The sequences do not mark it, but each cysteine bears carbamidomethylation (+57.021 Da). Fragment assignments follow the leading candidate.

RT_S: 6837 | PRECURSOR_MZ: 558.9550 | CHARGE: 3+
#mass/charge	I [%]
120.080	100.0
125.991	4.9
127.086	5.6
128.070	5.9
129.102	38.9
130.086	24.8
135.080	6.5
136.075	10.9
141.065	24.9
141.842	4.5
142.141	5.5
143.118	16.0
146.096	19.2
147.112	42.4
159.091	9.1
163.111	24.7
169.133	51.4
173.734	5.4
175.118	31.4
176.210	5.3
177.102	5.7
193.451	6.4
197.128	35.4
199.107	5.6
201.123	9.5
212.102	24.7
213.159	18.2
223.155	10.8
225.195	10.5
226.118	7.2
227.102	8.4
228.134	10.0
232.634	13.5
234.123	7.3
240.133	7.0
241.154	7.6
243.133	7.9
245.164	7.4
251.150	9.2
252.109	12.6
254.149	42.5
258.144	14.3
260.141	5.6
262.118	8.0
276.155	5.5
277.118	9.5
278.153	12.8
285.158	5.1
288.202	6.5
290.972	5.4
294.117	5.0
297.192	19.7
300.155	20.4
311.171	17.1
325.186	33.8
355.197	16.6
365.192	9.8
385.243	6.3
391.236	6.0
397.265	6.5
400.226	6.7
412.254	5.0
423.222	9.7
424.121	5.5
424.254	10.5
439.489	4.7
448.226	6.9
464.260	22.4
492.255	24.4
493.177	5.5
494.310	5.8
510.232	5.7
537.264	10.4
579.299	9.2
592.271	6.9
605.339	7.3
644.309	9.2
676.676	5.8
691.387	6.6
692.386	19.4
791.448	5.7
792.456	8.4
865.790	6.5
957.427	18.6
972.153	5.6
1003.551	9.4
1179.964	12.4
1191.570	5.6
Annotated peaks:
147.11,y1
276.16,y2
423.22,y3
537.26,y4
957.43,y8
128.07,b1
241.15,b2
355.20,b3
492.26,b4
605.34,b5
129.10,y1-H2O
130.09,y1-NH3
258.14,y2-H2O
213.16,a2
464.26,a4
365.19,int LNH
120.08,imm F
Rank 1: (+26.02)-TLNHLISGFENFEK 90%
Mass error: +1.1 ppm | Intensity explained: 32% | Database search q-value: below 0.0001 | Protein's organism: Homo sapiens | Precursor neutral mass: 1673.843 Da | Order not fixed by the main ion series: S7-E10

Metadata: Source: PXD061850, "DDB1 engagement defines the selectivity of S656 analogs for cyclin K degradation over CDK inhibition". The sample analysed here came from Homo sapiens. Experimental condition: strain: OCI-AML5; material: cells. The protease here was trypsin. Instrument: Q Exactive HF (fragmentation by HCD).